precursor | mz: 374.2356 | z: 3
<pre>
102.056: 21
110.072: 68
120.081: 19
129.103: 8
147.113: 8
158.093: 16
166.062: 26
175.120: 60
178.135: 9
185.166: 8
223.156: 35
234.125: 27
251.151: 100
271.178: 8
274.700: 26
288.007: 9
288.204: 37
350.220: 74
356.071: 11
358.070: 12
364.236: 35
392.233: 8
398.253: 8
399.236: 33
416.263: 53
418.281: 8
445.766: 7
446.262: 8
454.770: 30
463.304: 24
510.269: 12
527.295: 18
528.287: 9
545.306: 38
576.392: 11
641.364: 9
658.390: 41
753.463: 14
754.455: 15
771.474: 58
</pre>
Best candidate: VLHLLEQIR
Probability correct: 0.99
Molecular formula: C51H89N15O13
Calculated mass: 1119.6764 Da
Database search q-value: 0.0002
Fragment matches:
m/z 175.120: y1
m/z 288.204: y2
m/z 416.263: y3
m/z 545.306: y4
m/z 658.390: y5
m/z 771.474: y6
m/z 454.770: y7(2+)
m/z 350.220: b3
m/z 463.304: b4
m/z 576.392: b5
m/z 158.093: y1-NH3
m/z 271.178: y2-NH3
m/z 398.253: y3-H2O
m/z 399.236: y3-NH3
m/z 527.295: y4-H2O
m/z 641.364: y5-NH3
m/z 753.463: y6-H2O
m/z 754.455: y6-NH3
m/z 445.766: y7-H2O(2+)
m/z 446.262: y7-NH3(2+)
m/z 185.166: a2
m/z 223.156: int LH-CO
m/z 251.151: int LH
m/z 364.236: int LHL
m/z 102.056: E immonium
m/z 110.072: H immonium

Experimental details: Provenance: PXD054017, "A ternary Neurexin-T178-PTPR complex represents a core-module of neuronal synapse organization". Organisms in this study: Mus musculus and Rattus norvegicus. Proteins were subjected to digestion with trypsin. Fragmentation was carried out by HCD.